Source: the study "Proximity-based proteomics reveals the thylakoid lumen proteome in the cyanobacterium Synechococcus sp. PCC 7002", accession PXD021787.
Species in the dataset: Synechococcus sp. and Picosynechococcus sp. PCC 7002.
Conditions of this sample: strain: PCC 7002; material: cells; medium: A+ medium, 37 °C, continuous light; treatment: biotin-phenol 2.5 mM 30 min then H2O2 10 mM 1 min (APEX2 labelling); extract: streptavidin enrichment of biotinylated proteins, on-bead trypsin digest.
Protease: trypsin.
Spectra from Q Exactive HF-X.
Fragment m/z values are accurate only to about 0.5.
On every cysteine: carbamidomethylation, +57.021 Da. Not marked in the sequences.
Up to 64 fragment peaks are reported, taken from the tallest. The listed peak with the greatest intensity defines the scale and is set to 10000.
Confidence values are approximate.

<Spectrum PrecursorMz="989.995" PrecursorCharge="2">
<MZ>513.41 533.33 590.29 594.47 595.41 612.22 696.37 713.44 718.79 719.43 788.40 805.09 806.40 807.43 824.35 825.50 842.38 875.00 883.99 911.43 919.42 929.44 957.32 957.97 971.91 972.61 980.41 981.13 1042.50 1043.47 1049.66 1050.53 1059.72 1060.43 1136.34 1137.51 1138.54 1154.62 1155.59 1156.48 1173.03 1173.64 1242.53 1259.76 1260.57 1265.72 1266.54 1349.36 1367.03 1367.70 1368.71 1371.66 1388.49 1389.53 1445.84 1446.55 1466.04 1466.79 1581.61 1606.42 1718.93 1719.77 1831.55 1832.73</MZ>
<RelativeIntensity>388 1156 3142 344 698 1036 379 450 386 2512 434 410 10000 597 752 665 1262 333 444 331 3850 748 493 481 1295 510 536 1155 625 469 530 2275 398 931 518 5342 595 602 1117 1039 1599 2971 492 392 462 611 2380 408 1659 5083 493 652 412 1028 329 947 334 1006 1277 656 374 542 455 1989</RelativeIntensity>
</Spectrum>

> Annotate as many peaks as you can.
mz,ion
533.33,y4
590.29,y5 +G
719.43,y6 +E
806.40,y7 +S
919.42,y8 +I
1050.53,y9 +M
1137.51,y10 +S
1266.54,y11 +E
1367.70,y12 +T
1466.79,y13 +V
1581.61,y14 +D
883.99,y16++ +NA
513.41,b5
612.22,b6 +V
713.44,b7 +T
842.38,b8 +E
929.44,b9 +S
1060.43,b10 +M
1173.64,b11 +I
1260.57,b12 +S
1389.53,b13 +E
1446.55,b14 +G
1719.77,b16 +CI
1832.73,b17 +I
788.40,y7-H2O
594.47,b6-H2O
595.41,b6-NH3
696.37,b7-NH3
824.35,b8-H2O
911.43,b9-H2O
1042.50,b10-H2O
1155.59,b11-H2O
1242.53,b12-H2O
1371.66,b13-H2O
981.13,precursor-H2O++
807.43,y7 iso1
1138.54,y10 iso1
1368.71,y12 iso1

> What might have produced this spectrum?
VLNADVTESMISEGCIIK, probability 99%

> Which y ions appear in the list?
y4, y5, y6, y7, y8, y9, y10, y11, y12, y13, y14 and y16.

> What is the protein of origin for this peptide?
Glucose-1-phosphate adenylyltransferase (glgC, B1XLF1, Picosynechococcus sp.), residues 301 to 318.

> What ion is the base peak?
m/z 806.40 corresponds to y7, i.e. the last 7 residues (SEGCIIK), charge 1+.